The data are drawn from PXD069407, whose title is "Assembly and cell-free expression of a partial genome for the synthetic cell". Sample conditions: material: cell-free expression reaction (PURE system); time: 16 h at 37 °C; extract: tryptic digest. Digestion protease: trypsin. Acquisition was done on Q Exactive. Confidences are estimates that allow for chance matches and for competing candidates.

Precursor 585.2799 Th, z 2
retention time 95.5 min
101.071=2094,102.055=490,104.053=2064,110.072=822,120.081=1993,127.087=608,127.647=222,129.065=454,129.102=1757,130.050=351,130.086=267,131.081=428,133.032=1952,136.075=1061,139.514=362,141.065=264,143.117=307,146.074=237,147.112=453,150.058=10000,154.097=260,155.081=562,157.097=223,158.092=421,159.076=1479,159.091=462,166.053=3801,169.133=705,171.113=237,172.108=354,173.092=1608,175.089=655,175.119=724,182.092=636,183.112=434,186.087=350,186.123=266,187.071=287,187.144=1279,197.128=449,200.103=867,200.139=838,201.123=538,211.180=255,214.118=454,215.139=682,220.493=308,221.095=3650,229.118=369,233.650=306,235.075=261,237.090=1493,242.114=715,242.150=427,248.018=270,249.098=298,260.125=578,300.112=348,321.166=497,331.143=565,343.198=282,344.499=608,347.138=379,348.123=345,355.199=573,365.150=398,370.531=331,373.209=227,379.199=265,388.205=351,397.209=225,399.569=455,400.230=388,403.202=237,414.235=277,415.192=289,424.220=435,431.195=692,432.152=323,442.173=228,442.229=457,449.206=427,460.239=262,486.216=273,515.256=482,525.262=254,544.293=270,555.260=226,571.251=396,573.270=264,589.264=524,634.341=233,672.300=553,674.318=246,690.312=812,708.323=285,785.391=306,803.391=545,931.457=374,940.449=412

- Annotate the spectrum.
  150.058	y1 +M
221.095	y2 +A
159.076	b2 +TG
260.125	b3 +T
373.209	b4 +L
460.239	b5 +S
708.323	b7 +M[+15.9949]T
331.143	y3-H2O
141.065	b2-H2O
242.114	b3-H2O
355.199	b4-H2O
442.229	b5-H2O
589.264	b6-H2O
690.312	b7-H2O
803.391	b8-H2O
931.457	b9-H2O
131.081	a2
343.198	int. TIQ
414.235	int. TIQA
449.206	int. TLSM[+15.9949]
101.071	Q immonium
104.053	M immonium

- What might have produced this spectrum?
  {"TGTLSM[+15.9949]TIQAM": "98%"}

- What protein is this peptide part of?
  Glycerol-3-phosphate acyltransferase (plsB, P58130, Escherichia coli), residues 399 to 409.